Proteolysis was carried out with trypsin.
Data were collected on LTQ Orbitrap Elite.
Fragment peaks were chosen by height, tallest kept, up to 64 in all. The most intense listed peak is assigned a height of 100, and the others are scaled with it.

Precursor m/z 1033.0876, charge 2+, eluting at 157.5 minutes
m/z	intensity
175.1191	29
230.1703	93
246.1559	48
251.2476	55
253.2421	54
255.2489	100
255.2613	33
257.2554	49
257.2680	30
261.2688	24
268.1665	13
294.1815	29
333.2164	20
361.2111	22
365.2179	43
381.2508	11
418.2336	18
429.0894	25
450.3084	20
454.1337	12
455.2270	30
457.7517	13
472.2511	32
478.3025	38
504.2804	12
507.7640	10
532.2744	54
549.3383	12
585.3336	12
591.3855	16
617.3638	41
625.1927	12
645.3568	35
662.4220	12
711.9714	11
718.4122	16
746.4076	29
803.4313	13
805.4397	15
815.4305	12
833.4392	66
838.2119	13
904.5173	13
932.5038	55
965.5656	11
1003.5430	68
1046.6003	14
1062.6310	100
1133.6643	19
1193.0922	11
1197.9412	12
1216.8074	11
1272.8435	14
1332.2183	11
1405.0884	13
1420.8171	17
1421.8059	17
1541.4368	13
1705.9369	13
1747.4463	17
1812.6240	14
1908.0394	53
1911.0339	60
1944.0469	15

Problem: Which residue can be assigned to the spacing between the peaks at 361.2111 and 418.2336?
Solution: The spacing of 57.0225 matches glycine (G), whose residue mass is 57.0215.

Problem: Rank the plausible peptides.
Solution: (+229.16)-MGNLTSVAPPVALLPEAR, probability 99%

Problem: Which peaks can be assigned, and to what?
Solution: 1062.6310 (y_10); 230.1703 (tag ion); 1003.5430 (b_8); 833.4392 (b_6); 932.5038 (b_7); 532.2744 (b_3); 246.1559 (y_2); 365.2179 (VAPP internal); 617.3638 (a_4); 478.3025 (PPVAL internal); 645.3568 (b_4); 472.2511 (y_4); 455.2270 (y_4-NH3); 175.1191 (y_1); 294.1815 (PPV internal); 746.4076 (b_5); 361.2111 (b_1); 333.2164 (a_1); 1133.6643 (y_11); 418.2336 (b_2); 1420.8171 (y_14); 591.3855 (PPVALL internal); 718.4122 (a_5); 805.4397 (a_6); 268.1665 (VAP internal); 904.5173 (a_7); 815.4305 (b_6-H2O); 504.2804 (a_3); 585.3336 (y_5); 381.2508 (PVAL internal)

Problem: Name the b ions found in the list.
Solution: b1, b2, b3, b4, b5, b6, b7 and b8.

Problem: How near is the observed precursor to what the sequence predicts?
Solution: The theoretical value, m/z 1033.0875, yields a relative error of +0.1 ppm.

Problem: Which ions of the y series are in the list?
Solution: y1, y2, y4, y5, y10, y11 and y14.

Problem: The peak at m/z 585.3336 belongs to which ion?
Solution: m/z 585.3336 corresponds to y_5, i.e. the last 5 residues (LPEAR), charge 1+.